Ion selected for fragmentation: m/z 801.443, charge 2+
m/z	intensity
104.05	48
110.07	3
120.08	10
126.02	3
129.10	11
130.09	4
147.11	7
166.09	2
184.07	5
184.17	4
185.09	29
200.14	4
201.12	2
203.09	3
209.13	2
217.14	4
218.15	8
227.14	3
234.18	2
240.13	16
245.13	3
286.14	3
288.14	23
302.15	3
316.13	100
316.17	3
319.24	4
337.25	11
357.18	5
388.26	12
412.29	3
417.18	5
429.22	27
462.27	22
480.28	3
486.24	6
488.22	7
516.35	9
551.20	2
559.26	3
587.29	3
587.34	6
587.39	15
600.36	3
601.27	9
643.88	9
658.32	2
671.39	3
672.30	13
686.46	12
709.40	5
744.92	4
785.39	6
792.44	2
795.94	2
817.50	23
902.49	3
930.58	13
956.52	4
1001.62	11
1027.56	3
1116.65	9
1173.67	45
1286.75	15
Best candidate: [+42.0106]-AAMLGDAIMVAKGLAK (confidence 99%)
Chemical formula: C70H124N18O20S2 | Monoisotopic mass: 1600.8681 Da | Bonds covered: 14 of 15 | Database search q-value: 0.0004 | From protein: Atypical kinase COQ8A, mitochondrial (Coq8a, Q60936) | Location: 2-17 | Taxon: Mus musculus | Neutral mass: 1600.871 Da | Order not shown by the fragments: G13-L14
Peak identities: 147.11 = y_1, 218.15 = y_2, 388.26 = y_4, 516.35 = y_5, 587.39 = y_6, 686.46 = y_7, 817.50 = y_8, 930.58 = y_9, 1001.62 = y_10, 1116.65 = y_11, 1173.67 = y_12, 587.34 = y_12++, 1286.75 = y_13, 643.88 = y_13++, 709.40 = y_14++, 744.92 = y_15++, 185.09 = b_2, 316.13 = b_3, 429.22 = b_4, 486.24 = b_5, 601.27 = b_6, 672.30 = b_7, 785.39 = b_8, 129.10 = y_1-H2O, 130.09 = y_1-NH3, 200.14 = y_2-H2O, 201.12 = y_2-NH3, 288.14 = a_3, 792.44 = prec-H2O++, 203.09 = int. AM, 217.14 = int. ML-CO, 245.13 = int. ML, 286.14 = int. LGD, 302.15 = int. MLG, 316.17 = int. AML, 357.18 = int. LGDA, 417.18 = int. MLGD, 104.05 = M immonium

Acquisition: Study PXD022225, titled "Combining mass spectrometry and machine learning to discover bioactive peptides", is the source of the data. Source species: Mus musculus. No enzymatic digestion preceded the measurement of these peptides. Fragmentation = HCD.